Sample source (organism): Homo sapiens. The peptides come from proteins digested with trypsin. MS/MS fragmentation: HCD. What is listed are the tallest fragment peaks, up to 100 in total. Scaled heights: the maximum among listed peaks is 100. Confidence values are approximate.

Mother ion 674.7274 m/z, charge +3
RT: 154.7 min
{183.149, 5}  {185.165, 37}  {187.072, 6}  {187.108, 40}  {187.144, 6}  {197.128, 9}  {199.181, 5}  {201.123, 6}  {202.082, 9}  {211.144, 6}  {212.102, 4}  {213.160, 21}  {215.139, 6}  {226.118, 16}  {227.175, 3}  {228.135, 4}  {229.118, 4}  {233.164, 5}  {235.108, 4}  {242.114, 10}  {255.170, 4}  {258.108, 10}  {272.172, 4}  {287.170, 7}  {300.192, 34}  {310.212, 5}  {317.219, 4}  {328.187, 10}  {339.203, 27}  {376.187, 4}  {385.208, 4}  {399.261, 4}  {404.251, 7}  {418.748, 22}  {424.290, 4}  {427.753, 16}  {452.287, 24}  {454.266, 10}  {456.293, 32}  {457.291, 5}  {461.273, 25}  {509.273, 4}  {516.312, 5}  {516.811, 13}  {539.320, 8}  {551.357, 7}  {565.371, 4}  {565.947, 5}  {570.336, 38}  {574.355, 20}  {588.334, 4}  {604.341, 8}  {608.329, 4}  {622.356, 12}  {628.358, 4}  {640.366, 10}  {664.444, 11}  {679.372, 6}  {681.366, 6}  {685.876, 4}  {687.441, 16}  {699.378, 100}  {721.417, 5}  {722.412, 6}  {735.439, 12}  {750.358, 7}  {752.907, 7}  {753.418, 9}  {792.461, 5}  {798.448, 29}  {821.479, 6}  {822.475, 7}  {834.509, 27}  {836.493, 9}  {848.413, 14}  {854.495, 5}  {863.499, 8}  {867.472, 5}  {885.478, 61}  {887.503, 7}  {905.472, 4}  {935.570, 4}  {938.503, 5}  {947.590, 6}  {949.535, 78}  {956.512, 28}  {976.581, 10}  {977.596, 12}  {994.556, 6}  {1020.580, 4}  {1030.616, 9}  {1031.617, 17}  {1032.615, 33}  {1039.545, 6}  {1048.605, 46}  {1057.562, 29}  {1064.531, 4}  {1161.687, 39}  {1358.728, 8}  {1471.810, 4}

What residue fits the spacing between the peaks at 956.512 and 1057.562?
The distance between the peaks is 101.050, which fits the residue mass of threonine (T), 101.048.

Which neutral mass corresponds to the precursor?
(m/z − 1.00728) × 3 = 2021.160 Da.

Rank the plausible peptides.
VLPQLISTITASVQ[Deamidated]NPALR [confident]

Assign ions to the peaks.
a2 (185.17) | b2 (213.16) | b3 (310.21) | LPQ internal (339.20) | LPQL internal (452.29) | y4 (456.29) | PQLIS internal (539.32) | b5 (551.36) | y5 (570.34) | PQLIST internal (640.37) | b6 (664.44) | y6 (699.38) | y7 (798.45) | b8-18 (834.51) | y8-18 (867.47) | y8 (885.48) | y9-18 (938.50) | b9-18 (947.59) | y9 (956.51) | y10-18 (1039.55) | y10 (1057.56) | y13 (1358.73) | y14 (1471.81)